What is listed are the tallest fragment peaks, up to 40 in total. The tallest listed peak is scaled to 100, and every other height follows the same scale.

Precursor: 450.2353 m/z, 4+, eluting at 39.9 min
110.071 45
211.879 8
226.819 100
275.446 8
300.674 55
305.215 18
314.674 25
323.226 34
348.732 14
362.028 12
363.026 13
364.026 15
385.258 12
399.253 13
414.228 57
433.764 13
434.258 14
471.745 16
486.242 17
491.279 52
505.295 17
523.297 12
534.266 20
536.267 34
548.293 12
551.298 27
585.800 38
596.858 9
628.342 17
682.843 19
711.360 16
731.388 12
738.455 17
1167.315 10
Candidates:
1) [+304.2071]-EGHVEDVYAYRR: near certain, 99%
Elemental formula: C73[13C]7H121N21[15N]2O24 | Theoretical neutral mass: 1796.9130 Da | Precursor error: -0.5 ppm | Matched intensity: 47% | Backbone bonds with an ion: 6 of 11 | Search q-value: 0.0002 | Observed mass: 1796.912 Da
Explained peaks:
- y6^2+, 414.228
- b2, 491.279
- imm. H, 110.071
- y9^2+, 585.800
- y8^2+, 536.267
- b3^2+, 314.674
- y11^2+, 682.843
- cleaved tag, 305.215
- b6^2+, 486.242
- b3, 628.342
- y5-NH3, 711.360
- y7^2+, 471.745
- b1, 434.258
- y4-NH3, 548.293

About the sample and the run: The sample was digested using trypsin. Measured on Orbitrap Fusion Lumos.